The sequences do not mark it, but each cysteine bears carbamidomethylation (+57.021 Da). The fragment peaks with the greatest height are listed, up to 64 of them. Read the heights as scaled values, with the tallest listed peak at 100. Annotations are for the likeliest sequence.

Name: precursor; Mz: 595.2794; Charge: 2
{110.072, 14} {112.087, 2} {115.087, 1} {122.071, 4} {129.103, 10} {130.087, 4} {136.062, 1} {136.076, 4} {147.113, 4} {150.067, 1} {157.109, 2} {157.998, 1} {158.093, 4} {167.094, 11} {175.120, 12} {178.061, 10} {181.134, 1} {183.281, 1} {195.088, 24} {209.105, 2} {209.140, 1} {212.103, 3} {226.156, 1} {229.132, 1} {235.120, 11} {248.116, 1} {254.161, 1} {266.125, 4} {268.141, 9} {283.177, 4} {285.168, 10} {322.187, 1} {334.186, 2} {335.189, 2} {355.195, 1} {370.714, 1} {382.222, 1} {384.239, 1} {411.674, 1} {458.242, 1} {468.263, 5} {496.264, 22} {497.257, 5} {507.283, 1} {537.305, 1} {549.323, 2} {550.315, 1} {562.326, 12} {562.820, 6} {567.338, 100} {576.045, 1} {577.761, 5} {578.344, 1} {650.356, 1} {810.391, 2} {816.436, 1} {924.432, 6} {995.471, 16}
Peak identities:
immonium H: 110.072
immonium R-NH3: 112.087
immonium Y: 136.076
y1-H2O: 157.109
y1-NH3: 158.093
a2: 167.094
y1: 175.120
b2: 195.088
b3-H2O: 248.116
b3: 266.125
y5: 650.356
y6: 810.391
y7: 924.432
y8: 995.471
Peptide call: GHANCVNYVR (prob. 99%)
Molecular formula: C49H76N18O15S | Monoisotopic mass: 1188.5458 Da | Precursor error: -1.3 ppm | Explained intensity: 29% | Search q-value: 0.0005 | Source protein: histone deacetylase (hda-3, Q7SEB0) | Position in protein: 297-306 | Taxon: Neurospora crassa

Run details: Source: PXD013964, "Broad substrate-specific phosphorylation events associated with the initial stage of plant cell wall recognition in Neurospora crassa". Origin (species): Neurospora crassa. The study asks how Neurospora crassa changes protein phosphorylation in the first minutes after sensing plant cell wall-related sugars. Sucrose-grown wild-type mycelium was starved briefly, then shifted for 2 min to D-galacturonic acid plus L-rhamnose, D-glucose, D-xylose, cellobiose or glucomannodextrins, or kept for 1 h without carbon, with 4 biological replicates. Global proteome and IMAC-enriched phosphoproteome were measured label-free. The enzyme used for digestion was trypsin. Instrument = Q Exactive.